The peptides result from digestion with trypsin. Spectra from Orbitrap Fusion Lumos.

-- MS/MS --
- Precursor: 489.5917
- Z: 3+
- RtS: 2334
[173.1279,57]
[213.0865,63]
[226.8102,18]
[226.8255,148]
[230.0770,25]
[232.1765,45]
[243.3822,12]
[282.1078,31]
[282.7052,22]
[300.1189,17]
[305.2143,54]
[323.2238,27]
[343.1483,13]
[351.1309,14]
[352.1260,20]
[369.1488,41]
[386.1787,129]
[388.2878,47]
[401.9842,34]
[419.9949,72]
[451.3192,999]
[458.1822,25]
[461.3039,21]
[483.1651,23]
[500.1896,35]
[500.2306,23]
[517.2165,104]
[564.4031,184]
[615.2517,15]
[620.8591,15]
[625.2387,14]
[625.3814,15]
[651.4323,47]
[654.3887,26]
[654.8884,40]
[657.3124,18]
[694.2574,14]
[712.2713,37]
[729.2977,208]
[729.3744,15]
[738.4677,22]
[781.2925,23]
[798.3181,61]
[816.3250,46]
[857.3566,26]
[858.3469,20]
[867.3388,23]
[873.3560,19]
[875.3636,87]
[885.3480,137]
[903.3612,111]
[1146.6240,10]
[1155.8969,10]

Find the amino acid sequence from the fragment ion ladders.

Since the precursor at m/z 489.5917 has charge 3+, its neutral mass is 1465.753 Da.

Series: y; read from: C-terminus; start: water plus a proton (19.018):
y1 451.3192: +432.3014 = K(+304.21)
y2 564.4031: +113.0839 = L/I
y3 651.4323: +87.0292 = S
y4 738.4677: +87.0354 = S
End of the y ladder to MH+: 728.29 = a stretch that the mass alone does not identify

b-ion series, N-terminus onward, starting at 1.007 (a proton):
b2 230.0770: +229.0697 = tentatively D + N, order unknown
b3 386.1787: +156.1017 = R
b4 517.2165: +131.0378 = M
b6 729.2977: +212.0812 = tentatively D + P, order unknown
b7 816.3250: +87.0273 = S
b8 903.3612: +87.0362 = S
MH+ less water exceeds the last b ion by 545.39, corresponding to tentatively K(+304.21) + L/I, order unknown

These steps get as far as (229.0697 Da)RM(212.0812 Da)SSLK(tmtpro), leaving the gaps open. L = Leu or Ile.

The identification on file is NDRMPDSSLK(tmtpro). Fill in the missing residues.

229.0697: ND, 229.070 by calculation
212.0812: PD, 212.080 by calculation
The peptide's calculated mass is 1465.752 Da.

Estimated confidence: 0.99
Matched peaks: [(213.0865, "int. PD"), (230.0770, "b2"), (282.1078, "int. PDS-H2O"), (282.7052, "y2++"), (300.1189, "int. PDS"), (305.2143, "intact tag"), (369.1488, "b3-NH3"), (386.1787, "b3"), (451.3192, "y1"), (500.1896, "b4-NH3"), (500.2306, "int. DRMP"), (517.2165, "b4"), (564.4031, "y2"), (651.4323, "y3"), (712.2713, "b6-NH3"), (729.2977, "b6"), (738.4677, "y4"), (798.3181, "b7-H2O"), (816.3250, "b7"), (875.3636, "a8"), (885.3480, "b8-H2O"), (903.3612, "b8")]